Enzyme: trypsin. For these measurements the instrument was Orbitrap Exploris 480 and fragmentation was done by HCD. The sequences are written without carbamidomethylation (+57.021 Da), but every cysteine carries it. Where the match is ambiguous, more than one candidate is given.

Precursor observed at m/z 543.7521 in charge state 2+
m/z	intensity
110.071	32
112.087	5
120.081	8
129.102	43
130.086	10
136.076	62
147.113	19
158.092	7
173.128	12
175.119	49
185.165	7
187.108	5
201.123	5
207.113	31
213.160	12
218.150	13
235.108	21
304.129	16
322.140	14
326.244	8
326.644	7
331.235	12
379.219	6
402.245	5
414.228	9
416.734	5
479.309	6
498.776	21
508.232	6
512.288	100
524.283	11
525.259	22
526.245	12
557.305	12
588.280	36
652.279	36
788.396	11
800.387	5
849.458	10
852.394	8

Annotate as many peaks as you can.
136.076 = immonium Y, 129.102 = y1-H2O, 652.279 = y5, 588.280 = y5-CH4SO, 207.113 = a2, 235.108 = b2, 147.113 = y1, 304.129 = b3-H2O, 322.140 = b3, 788.396 = y7-CH4SO, 130.086 = y1-NH3, 852.394 = y7, 326.644 = y5++

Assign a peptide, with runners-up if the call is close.
YASLPNM[Oxidation]M[Oxidation]K
Confidence in the match: 99%
Alternatives: none in contention

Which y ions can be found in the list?
y1, y5 and y7.

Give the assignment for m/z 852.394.
That peak, m/z 852.394, is y7: the last 7 residues (SLPNMMK), charge 1+.

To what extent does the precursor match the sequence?
Theory gives m/z 543.7516; the error is then +1.0 ppm.

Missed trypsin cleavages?
Zero.